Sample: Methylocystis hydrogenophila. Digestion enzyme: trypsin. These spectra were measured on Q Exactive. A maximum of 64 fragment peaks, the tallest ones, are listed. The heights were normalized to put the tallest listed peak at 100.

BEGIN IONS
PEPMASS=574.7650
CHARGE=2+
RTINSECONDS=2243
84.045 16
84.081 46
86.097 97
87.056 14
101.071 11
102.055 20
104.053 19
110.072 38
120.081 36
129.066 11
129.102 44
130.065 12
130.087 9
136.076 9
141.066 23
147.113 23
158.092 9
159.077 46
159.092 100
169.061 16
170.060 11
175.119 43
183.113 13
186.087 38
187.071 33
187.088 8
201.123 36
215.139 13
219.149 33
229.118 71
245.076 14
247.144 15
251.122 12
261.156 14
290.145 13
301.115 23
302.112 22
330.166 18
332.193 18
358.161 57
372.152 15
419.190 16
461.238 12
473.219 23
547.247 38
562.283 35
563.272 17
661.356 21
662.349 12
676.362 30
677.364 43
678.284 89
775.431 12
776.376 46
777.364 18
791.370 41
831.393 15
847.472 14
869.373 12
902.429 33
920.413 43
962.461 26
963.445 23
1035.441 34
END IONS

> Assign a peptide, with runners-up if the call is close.
LDEIMQEDR [confident]

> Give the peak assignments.
imm E-H2O 84.05, imm L/I 86.10, imm Q 101.07, imm E 102.06, imm M 104.05, y1-NH3 158.09, y1 175.12, a2 201.12, b2 229.12, y2 290.15, a3 330.17, b3 358.16, y3 419.19, y4 547.25, y5 678.28, y6 791.37, y7 920.41, y8 1035.44

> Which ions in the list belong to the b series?
b2 and b3.

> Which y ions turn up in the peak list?
y1, y2, y3, y4, y5, y6, y7 and y8.

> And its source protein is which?
Magnesium transporter MgtE (mgtE, A0ABX6EG09, Methylocystis rosea), residues 219 to 227.

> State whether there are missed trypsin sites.
No missed cleavages.